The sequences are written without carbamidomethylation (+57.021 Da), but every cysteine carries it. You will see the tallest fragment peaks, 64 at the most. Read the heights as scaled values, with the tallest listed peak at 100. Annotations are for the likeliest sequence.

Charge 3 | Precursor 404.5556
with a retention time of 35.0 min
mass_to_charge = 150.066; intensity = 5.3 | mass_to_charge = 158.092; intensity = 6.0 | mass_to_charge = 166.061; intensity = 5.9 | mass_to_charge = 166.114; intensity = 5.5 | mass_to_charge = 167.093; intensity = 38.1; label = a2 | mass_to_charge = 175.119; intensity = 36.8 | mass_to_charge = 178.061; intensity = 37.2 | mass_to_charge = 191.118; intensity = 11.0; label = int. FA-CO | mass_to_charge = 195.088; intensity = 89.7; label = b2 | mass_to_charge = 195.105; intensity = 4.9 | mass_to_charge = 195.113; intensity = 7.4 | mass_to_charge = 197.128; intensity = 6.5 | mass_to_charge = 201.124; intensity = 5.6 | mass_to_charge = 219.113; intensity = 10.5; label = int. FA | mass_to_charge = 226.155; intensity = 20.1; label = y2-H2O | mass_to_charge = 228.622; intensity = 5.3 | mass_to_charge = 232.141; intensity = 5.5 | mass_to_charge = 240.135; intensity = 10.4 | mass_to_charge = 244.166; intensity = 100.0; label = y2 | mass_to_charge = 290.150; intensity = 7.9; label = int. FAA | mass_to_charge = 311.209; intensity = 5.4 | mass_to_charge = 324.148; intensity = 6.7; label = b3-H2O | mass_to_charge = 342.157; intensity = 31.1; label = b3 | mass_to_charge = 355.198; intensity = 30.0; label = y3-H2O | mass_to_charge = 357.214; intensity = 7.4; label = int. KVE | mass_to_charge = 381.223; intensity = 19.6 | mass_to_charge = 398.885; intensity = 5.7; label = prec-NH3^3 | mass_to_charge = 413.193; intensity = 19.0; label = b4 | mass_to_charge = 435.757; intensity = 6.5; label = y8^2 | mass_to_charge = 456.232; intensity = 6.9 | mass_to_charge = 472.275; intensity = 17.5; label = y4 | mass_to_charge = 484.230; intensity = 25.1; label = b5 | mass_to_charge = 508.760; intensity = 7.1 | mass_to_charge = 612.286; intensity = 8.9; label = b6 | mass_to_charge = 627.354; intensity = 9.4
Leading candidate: GHFAAQKVEPK, very strong, 99%
Modifications: none
Chemical formula: C55H86N16O15
Monoisotopic mass: 1210.6459 Da
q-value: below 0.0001

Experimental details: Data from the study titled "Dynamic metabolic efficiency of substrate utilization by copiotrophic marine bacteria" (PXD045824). Species listed for the study: Alteromonas macleodii and Ruegeria pomeroyi DSS-3. Conditions of this sample: strain: DSS-3; material: cells; medium: acetate. Proteolysis: trypsin. The experiment used Orbitrap Fusion as its mass spectrometer.